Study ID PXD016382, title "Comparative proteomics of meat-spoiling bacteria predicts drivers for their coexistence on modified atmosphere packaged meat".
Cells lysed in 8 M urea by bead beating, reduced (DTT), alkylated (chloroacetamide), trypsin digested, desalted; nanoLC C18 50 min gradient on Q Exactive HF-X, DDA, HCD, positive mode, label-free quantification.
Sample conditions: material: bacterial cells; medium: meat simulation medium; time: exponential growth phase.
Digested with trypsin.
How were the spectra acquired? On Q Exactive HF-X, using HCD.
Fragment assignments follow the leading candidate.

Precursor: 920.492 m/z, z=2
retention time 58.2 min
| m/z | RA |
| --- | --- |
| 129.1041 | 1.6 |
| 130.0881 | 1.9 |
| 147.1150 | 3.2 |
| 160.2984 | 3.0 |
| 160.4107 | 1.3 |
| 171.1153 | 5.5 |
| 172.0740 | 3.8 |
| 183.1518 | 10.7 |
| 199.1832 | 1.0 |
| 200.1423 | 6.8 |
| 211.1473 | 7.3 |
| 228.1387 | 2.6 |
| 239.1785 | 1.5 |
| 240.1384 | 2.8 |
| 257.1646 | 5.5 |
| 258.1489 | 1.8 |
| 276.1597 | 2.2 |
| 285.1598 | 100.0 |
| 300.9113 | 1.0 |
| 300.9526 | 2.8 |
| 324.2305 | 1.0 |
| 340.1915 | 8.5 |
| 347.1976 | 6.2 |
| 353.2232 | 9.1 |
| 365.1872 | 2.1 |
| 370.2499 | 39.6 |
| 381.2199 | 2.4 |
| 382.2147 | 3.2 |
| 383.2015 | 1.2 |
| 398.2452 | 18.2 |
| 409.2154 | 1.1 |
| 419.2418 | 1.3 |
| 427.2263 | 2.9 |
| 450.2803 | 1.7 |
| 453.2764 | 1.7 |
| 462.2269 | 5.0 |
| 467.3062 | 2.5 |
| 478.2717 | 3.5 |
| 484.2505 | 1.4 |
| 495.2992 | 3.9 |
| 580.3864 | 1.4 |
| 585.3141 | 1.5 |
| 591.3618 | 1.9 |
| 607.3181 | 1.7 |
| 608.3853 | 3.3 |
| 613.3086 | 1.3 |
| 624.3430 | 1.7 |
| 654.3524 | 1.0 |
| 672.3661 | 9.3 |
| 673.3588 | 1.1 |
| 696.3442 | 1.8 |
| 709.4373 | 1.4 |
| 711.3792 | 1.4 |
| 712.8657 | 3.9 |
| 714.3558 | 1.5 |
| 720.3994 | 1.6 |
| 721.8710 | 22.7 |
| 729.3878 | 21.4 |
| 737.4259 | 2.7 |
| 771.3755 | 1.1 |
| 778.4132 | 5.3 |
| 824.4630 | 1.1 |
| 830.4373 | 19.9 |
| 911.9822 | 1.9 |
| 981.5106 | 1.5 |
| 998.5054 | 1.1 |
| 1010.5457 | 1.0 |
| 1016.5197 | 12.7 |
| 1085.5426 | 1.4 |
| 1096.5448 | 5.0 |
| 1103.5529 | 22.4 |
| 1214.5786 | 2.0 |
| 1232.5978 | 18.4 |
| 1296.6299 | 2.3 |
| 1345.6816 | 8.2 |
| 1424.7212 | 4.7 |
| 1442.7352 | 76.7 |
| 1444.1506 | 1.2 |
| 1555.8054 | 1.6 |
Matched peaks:
* 147.1150 = y1 +K
* 276.1597 = y2 +E
* 347.1976 = y3 +A
* 462.2269 = y4 +D
* 672.3661 = y6 +PL
* 729.3878 = y7 +G
* 830.4373 = y8 +T
* 1016.5197 = y9 +W
* 1103.5529 = y10 +S
* 1232.5978 = y11 +E
* 1345.6816 = y12 +I
* 1442.7352 = y13 +P
* 721.8710 = y13^2
* 778.4132 = y14^2 +L
* 171.1153 = b2 +IG
* 285.1598 = b3 +N
* 398.2452 = b4 +L
* 495.2992 = b5 +P
* 608.3853 = b6 +I
* 737.4259 = b7 +E
* 824.4630 = b8 +S
* 1010.5457 = b9 +W
* 129.1041 = y1-H2O
* 130.0881 = y1-NH3
* 258.1489 = y2-H2O
* 654.3524 = y6-H2O
* 711.3792 = y7-H2O
* 998.5054 = y9-H2O
* 1085.5426 = y10-H2O
* 1214.5786 = y11-H2O
* 1424.7212 = y13-H2O
* 712.8657 = y13-H2O^2
* 381.2199 = b4-NH3
* 478.2717 = b5-NH3
* 591.3618 = b6-NH3
* 720.3994 = b7-NH3
* 257.1646 = a3
* 370.2499 = a4
* 467.3062 = a5
* 580.3864 = a6
* 709.4373 = a7
* 911.9822 = p-NH3^2
* 172.0740 = internal-GN
* 183.1518 = internal-LP-CO
* 200.1423 = internal-NL-CO
* 211.1473 = internal-LP
* 228.1387 = internal-NL
* 324.2305 = internal-LPI
* 340.1915 = internal-PIE
* 382.2147 = internal-GNLP
* 427.2263 = internal-PIES
* 453.2764 = internal-LPIE
* 613.3086 = internal-PIESW
* 714.3558 = internal-PIESWT
Best hit: IGNLPIESWTGPLDAEK
Certainty: 0.99
PTMs: none | Molecular formula: C83H130N20O27 | Share of listed intensity explained: 91% | Backbone bonds with an ion: 14 of 16 | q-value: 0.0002 | Protein match: L-lactate dehydrogenase (ldh, A0A2X0QQL6) | Protein's organism: Brochothrix thermosphacta | Residues whose order the peaks leave open: I1-G2, P12-L13